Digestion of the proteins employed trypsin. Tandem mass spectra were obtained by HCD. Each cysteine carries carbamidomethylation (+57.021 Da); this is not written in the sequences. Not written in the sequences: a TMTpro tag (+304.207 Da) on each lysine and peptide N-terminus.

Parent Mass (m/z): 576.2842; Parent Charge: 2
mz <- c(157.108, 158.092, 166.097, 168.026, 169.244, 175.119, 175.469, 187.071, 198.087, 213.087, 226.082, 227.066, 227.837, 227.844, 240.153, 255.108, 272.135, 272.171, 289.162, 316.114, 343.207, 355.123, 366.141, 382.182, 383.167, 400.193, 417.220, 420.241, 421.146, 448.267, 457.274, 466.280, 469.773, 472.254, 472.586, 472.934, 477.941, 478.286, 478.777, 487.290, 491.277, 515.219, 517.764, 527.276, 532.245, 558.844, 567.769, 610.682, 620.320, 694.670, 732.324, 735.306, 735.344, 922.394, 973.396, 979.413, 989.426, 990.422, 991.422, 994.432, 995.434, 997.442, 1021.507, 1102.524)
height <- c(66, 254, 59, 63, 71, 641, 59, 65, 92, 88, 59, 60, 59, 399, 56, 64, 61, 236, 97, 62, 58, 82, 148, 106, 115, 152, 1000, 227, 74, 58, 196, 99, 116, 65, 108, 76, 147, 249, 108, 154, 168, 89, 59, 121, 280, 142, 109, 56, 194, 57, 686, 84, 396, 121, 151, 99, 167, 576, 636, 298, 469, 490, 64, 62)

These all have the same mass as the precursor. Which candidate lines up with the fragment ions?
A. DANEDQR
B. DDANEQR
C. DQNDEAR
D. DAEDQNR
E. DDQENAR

Answer: D
In terms of matched b and y ions, the counts are 4 for A, 3 for B, 3 for C, 9 for D and 3 for E.

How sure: almost certain, 99%
Ions assigned: {"y3": 417.220, "y6": 732.324, "y1": 175.119, "b4": 735.344, "y4": 532.245, "y1-17": 158.092, "b1": 420.241, "b3": 620.320, "b2": 491.277, "y3-17": 400.193, "precursor-17(2+)": 567.769, "y2": 289.162, "y4-17": 515.219, "y1-18": 157.108, "internal-AED": 316.114, "y2-17": 272.135}